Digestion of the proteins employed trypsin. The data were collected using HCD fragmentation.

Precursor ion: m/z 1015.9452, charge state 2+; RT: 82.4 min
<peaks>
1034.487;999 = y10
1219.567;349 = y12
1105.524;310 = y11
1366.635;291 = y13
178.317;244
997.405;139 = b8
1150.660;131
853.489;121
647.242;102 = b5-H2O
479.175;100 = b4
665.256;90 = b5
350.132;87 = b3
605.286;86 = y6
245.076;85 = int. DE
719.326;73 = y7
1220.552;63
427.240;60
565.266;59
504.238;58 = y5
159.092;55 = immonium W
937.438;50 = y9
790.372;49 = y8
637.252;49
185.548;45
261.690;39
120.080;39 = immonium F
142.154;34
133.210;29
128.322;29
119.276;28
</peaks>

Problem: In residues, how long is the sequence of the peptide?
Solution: 18 residues.

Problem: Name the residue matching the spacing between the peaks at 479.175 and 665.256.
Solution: Measured gap 186.081 versus residue mass 186.079: a match to tryptophan (W).

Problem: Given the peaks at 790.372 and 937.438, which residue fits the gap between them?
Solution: The spacing of 147.066 matches phenylalanine (F), whose residue mass is 147.068.

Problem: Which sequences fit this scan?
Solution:
  SFDEWFNAPFANTGGQDK [0.99]

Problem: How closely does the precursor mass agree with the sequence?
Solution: The expected m/z is 1015.9476, making the error -2.3 ppm.

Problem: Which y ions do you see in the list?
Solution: y5, y6, y7, y8, y9, y10, y11, y12 and y13.

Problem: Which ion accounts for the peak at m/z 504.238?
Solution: The peak at m/z 504.238 is assigned to y5, which represents the last 5 residues (GGQDK), charge 1+.

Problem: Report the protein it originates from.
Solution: RHTO0S27e00276g1_1 (RHTO0S_27e00276g, A0A061BHJ7, Rhodotorula toruloides), residues 705 to 722; the same sequence is also encoded elsewhere (other genes: 2).